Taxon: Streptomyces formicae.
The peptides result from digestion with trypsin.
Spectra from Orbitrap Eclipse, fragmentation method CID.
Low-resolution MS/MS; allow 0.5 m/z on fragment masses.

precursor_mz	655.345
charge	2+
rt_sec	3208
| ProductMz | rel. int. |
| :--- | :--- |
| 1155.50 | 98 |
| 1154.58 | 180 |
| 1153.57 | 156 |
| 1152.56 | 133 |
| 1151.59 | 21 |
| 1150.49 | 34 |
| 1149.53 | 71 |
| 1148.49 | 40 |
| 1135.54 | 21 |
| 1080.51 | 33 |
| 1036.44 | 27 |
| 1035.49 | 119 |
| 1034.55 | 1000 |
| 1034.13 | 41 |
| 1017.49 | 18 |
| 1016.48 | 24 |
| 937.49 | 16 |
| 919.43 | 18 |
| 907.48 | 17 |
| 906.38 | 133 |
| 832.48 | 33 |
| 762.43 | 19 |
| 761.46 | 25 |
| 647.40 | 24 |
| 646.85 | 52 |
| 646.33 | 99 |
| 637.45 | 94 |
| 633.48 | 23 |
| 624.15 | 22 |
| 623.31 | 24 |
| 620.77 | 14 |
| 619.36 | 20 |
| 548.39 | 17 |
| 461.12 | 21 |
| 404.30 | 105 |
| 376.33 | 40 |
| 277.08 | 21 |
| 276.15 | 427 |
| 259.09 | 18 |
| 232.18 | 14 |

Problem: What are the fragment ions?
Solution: 276.15 [y2], 906.38 [y8], 404.30 [b1], 647.40 [b3], 761.46 [b4], 832.48 [b5], 919.43 [b6], 1034.55 [b7], 1135.54 [b8], 461.12 [y4-17], 1016.48 [b7-18], 376.33 [a1], 619.36 [a3], 907.48 [y8 13C], 1035.49 [b7 13C]

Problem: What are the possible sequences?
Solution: (+304.21)-VGWNASDTR
Chance of being right: 99%
Runners-up: nothing close